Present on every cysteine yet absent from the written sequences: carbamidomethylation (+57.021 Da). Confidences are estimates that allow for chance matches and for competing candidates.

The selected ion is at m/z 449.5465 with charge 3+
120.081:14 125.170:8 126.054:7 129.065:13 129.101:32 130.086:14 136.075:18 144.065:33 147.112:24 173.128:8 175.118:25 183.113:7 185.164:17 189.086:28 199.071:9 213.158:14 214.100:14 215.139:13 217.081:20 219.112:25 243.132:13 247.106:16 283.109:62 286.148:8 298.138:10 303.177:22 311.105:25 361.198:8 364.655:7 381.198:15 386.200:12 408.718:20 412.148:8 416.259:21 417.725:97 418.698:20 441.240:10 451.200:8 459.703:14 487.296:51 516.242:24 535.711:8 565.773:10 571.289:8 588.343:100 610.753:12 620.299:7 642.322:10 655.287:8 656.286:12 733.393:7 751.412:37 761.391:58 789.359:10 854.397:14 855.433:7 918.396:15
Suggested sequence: DTVIEM[Oxidation]AHDTAK - 0.99
Monoisotopic mass: 1345.6184 Da
Error: -0.5 ppm
Cleavages seen: 7 of 11
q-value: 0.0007
From protein: Vacuolar protein sorting-associated protein 16 homolog (vps-16, Q11182)
Protein positions: 715-726
Protein's organism: Caenorhabditis elegans
Observed mass: 1345.618 Da
Fragment annotation: 129.101 y1-H2O | 130.086 y1-NH3 | 147.112 y1 | 189.086 a2 | 199.071 b2-H2O | 217.081 b2 | 286.148 y5 2+ | 298.138 b3-H2O | 459.703 y8 2+ | 516.242 y9 2+ | 565.773 y10 2+ | 571.289 y5 | 642.322 y6 | 789.359 y7 | 854.397 y8-CH4SO | 918.396 y8

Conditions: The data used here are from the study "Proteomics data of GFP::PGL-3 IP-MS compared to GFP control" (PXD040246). Species of origin: Caenorhabditis elegans. Sample details: material: embryos; treatment: heat stress (26 °C); extract: GFP-Trap immunoprecipitation. The protease used was trypsin. Acquired on Orbitrap Exploris 480 with HCD.